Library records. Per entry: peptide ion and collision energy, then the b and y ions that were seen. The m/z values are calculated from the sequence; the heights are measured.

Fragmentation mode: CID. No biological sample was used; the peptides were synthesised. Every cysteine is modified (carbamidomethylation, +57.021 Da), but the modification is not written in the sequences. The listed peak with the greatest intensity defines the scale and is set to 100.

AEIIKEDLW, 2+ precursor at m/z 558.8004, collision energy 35
mz: 201.087 | int: 29 | assignment: b(2)
mz: 205.097 | int: 46 | assignment: y(1)
mz: 278.179 | int: 1 | assignment: b(5) 2+
mz: 314.171 | int: 28 | assignment: b(3)
mz: 318.181 | int: 11 | assignment: y(2)
mz: 345.676 | int: 1 | assignment: y(5) 2+
mz: 400.213 | int: 3 | assignment: b(7) 2+
mz: 402.219 | int: 1 | assignment: y(6) 2+
mz: 427.255 | int: 26 | assignment: b(4)
mz: 433.208 | int: 1 | assignment: y(3)
mz: 456.755 | int: 5 | assignment: b(8) 2+
mz: 458.761 | int: 35 | assignment: y(7) 2+
mz: 523.282 | int: 3 | assignment: y(8) 2+
mz: 555.350 | int: 1 | assignment: b(5)
mz: 684.393 | int: 3 | assignment: b(6)
mz: 690.346 | int: 45 | assignment: y(5)
mz: 799.420 | int: 10 | assignment: b(7)
mz: 803.430 | int: 52 | assignment: y(6)
mz: 912.504 | int: 100 | assignment: b(8)
mz: 916.514 | int: 60 | assignment: y(7)
mz: 1045.556 | int: 1 | assignment: y(8)

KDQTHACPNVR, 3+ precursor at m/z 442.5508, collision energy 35
mz: 175.119 | int: 19 | assignment: y(1)
mz: 237.121 | int: 1 | assignment: b(4) 2+
mz: 243.145 | int: 5 | assignment: y(4) 2+
mz: 244.129 | int: 6 | assignment: b(2)
mz: 274.187 | int: 3 | assignment: y(2)
mz: 305.651 | int: 13 | assignment: b(5) 2+
mz: 323.160 | int: 3 | assignment: y(5) 2+
mz: 341.169 | int: 11 | assignment: b(6) 2+
mz: 358.679 | int: 9 | assignment: y(6) 2+
mz: 372.188 | int: 7 | assignment: b(3)
mz: 388.230 | int: 8 | assignment: y(3)
mz: 421.185 | int: 55 | assignment: b(7) 2+
mz: 427.208 | int: 63 | assignment: y(7) 2+
mz: 473.235 | int: 6 | assignment: b(4)
mz: 477.732 | int: 9 | assignment: y(8) 2+
mz: 485.283 | int: 70 | assignment: y(4)
mz: 541.762 | int: 27 | assignment: y(9) 2+
mz: 576.267 | int: 19 | assignment: b(10) 2+
mz: 599.275 | int: 100 | assignment: y(10) 2+
mz: 610.294 | int: 11 | assignment: b(5)
mz: 645.314 | int: 19 | assignment: y(5)
mz: 681.331 | int: 2 | assignment: b(6)
mz: 716.351 | int: 11 | assignment: y(6)
mz: 841.362 | int: 1 | assignment: b(7)
mz: 853.410 | int: 2 | assignment: y(7)

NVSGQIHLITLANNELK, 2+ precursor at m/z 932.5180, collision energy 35
mz: 260.197 | int: 1 | assignment: y(2)
mz: 301.151 | int: 1 | assignment: b(3)
mz: 358.172 | int: 3 | assignment: b(4)
mz: 389.239 | int: 3 | assignment: y(3)
mz: 425.233 | int: 1 | assignment: b(8) 2+
mz: 486.231 | int: 12 | assignment: b(5)
mz: 503.282 | int: 11 | assignment: y(4)
mz: 508.293 | int: 3 | assignment: y(9) 2+
mz: 532.298 | int: 2 | assignment: b(10) 2+
mz: 599.315 | int: 13 | assignment: b(6)
mz: 617.325 | int: 18 | assignment: y(5)
mz: 624.359 | int: 6 | assignment: b(12) 2+
mz: 633.364 | int: 8 | assignment: y(11) 2+
mz: 681.380 | int: 4 | assignment: b(13) 2+
mz: 688.362 | int: 46 | assignment: y(6)
mz: 736.374 | int: 30 | assignment: b(7)
mz: 738.402 | int: 5 | assignment: b(14) 2+
mz: 753.936 | int: 6 | assignment: y(13) 2+
mz: 782.446 | int: 32 | assignment: y(14) 2+
mz: 801.446 | int: 31 | assignment: y(7)
mz: 802.923 | int: 24 | assignment: b(15) 2+
mz: 825.962 | int: 89 | assignment: y(15) 2+
mz: 849.458 | int: 59 | assignment: b(8)
mz: 859.465 | int: 9 | assignment: b(16) 2+
mz: 875.497 | int: 17 | assignment: y(16) 2+
mz: 902.494 | int: 100 | assignment: y(8)
mz: 962.542 | int: 64 | assignment: b(9)
mz: 1015.578 | int: 64 | assignment: y(9)
mz: 1063.589 | int: 17 | assignment: b(10)
mz: 1128.662 | int: 47 | assignment: y(10)
mz: 1176.674 | int: 19 | assignment: b(11)
mz: 1247.711 | int: 37 | assignment: b(12)
mz: 1265.721 | int: 88 | assignment: y(11)
mz: 1361.754 | int: 8 | assignment: b(13)
mz: 1378.805 | int: 22 | assignment: y(12)
mz: 1475.797 | int: 2 | assignment: b(14)
mz: 1506.864 | int: 1 | assignment: y(13)
mz: 1563.885 | int: 2 | assignment: y(14)
mz: 1604.839 | int: 15 | assignment: b(15)
mz: 1650.917 | int: 5 | assignment: y(15)
mz: 1717.923 | int: 6 | assignment: b(16)

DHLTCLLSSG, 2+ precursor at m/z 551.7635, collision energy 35
mz: 163.071 | int: 5 | assignment: y(2)
mz: 250.103 | int: 29 | assignment: y(3)
mz: 253.093 | int: 2 | assignment: b(2)
mz: 314.131 | int: 1 | assignment: b(5) 2+
mz: 363.187 | int: 10 | assignment: y(4)
mz: 366.177 | int: 2 | assignment: b(3)
mz: 370.673 | int: 2 | assignment: b(6) 2+
mz: 427.215 | int: 27 | assignment: b(7) 2+
mz: 467.225 | int: 6 | assignment: b(4)
mz: 470.731 | int: 23 | assignment: b(8) 2+
mz: 476.271 | int: 9 | assignment: y(5)
mz: 494.250 | int: 2 | assignment: y(9) 2+
mz: 514.247 | int: 29 | assignment: b(9) 2+
mz: 627.255 | int: 6 | assignment: b(5)
mz: 636.302 | int: 5 | assignment: y(6)
mz: 737.350 | int: 2 | assignment: y(7)
mz: 740.340 | int: 26 | assignment: b(6)
mz: 850.434 | int: 1 | assignment: y(8)
mz: 853.424 | int: 100 | assignment: b(7)
mz: 940.456 | int: 37 | assignment: b(8)
mz: 987.493 | int: 1 | assignment: y(9)
mz: 1027.488 | int: 1 | assignment: b(9)

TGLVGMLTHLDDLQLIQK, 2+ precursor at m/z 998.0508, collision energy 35
mz: 371.229 | int: 4 | assignment: b(4)
mz: 388.255 | int: 16 | assignment: y(3)
mz: 428.250 | int: 3 | assignment: b(5)
mz: 501.340 | int: 22 | assignment: y(4)
mz: 512.286 | int: 1 | assignment: b(10) 2+
mz: 543.314 | int: 2 | assignment: y(9) 2+
mz: 559.291 | int: 9 | assignment: b(6)
mz: 569.800 | int: 1 | assignment: b(11) 2+
mz: 611.843 | int: 7 | assignment: y(10) 2+
mz: 627.313 | int: 15 | assignment: b(12) 2+
mz: 629.398 | int: 17 | assignment: y(5)
mz: 662.367 | int: 4 | assignment: y(11) 2+
mz: 672.375 | int: 13 | assignment: b(7)
mz: 683.855 | int: 14 | assignment: b(13) 2+
mz: 742.482 | int: 82 | assignment: y(6)
mz: 747.885 | int: 47 | assignment: b(14) 2+
mz: 773.423 | int: 10 | assignment: b(8)
mz: 784.429 | int: 12 | assignment: y(13) 2+
mz: 804.427 | int: 43 | assignment: b(15) 2+
mz: 812.940 | int: 58 | assignment: y(14) 2+
mz: 857.509 | int: 39 | assignment: y(7)
mz: 860.969 | int: 7 | assignment: b(16) 2+
mz: 862.474 | int: 59 | assignment: y(15) 2+
mz: 910.482 | int: 35 | assignment: b(9)
mz: 919.016 | int: 10 | assignment: y(16) 2+
mz: 924.998 | int: 4 | assignment: b(17) 2+
mz: 947.527 | int: 7 | assignment: y(17) 2+
mz: 972.536 | int: 69 | assignment: y(8)
mz: 1023.566 | int: 42 | assignment: b(10)
mz: 1085.620 | int: 67 | assignment: y(9)
mz: 1138.593 | int: 39 | assignment: b(11)
mz: 1222.679 | int: 99 | assignment: y(10)
mz: 1253.620 | int: 95 | assignment: b(12)
mz: 1323.727 | int: 100 | assignment: y(11)
mz: 1366.703 | int: 35 | assignment: b(13)
mz: 1436.811 | int: 41 | assignment: y(12)
mz: 1494.762 | int: 45 | assignment: b(14)
mz: 1567.851 | int: 6 | assignment: y(13)
mz: 1607.846 | int: 42 | assignment: b(15)
mz: 1624.873 | int: 21 | assignment: y(14)
mz: 1720.930 | int: 54 | assignment: b(16)
mz: 1723.941 | int: 4 | assignment: y(15)
mz: 1848.989 | int: 5 | assignment: b(17)